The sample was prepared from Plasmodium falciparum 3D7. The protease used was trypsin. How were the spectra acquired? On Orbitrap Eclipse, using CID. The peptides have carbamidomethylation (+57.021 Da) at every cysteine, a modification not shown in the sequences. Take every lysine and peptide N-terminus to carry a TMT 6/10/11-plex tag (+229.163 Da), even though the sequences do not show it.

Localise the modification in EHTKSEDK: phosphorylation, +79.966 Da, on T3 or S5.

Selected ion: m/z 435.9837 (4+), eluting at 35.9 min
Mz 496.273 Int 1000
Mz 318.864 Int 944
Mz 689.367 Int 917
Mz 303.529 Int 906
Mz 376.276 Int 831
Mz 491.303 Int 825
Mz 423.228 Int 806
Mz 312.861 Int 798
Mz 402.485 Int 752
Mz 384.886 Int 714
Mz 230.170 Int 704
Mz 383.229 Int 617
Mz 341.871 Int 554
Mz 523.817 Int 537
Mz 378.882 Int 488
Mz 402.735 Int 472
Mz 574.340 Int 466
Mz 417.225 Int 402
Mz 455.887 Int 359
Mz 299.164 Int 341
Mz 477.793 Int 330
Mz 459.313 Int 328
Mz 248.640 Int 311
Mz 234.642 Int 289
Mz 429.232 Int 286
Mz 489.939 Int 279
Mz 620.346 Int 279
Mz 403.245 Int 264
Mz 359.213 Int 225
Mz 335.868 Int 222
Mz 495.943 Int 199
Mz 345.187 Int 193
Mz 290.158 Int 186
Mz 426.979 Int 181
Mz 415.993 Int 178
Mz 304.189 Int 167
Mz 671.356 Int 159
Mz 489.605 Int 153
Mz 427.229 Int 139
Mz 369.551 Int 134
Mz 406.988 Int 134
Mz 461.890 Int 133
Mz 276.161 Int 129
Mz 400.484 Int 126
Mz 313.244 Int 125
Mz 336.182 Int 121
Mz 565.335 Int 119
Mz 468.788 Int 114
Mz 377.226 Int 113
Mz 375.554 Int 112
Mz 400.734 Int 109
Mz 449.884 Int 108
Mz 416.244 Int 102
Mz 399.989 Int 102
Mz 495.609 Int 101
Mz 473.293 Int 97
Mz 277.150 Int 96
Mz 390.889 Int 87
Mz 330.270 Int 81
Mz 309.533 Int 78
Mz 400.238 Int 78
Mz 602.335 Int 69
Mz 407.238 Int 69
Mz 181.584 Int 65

The answer is S5, corresponding to EHTKS[+79.9663]EDK. Checked against b3 2+ at 299.164, b4 3+ at 318.864 and b4 2+ at 477.793: S5 fits, no fit for T3.

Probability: 99%
Peak identities: 376.276: y1; 491.303: y2; 620.346: y3; 359.213: b1; 496.273: b2; 248.640: b2 2+; 299.164: b3 2+; 477.793: b4 2+; 318.864: b4 3+; 455.887: b7 3+; 473.293: y2-H2O; 602.335: y3-H2O; 689.367: y4-H3PO4; 345.187: y4-H3PO4 2+; 523.817: y5-H3PO4 2+; 574.340: y6-H3PO4 2+; 290.158: b3-H2O 2+; 468.788: b4-H2O 2+; 230.170: tag ion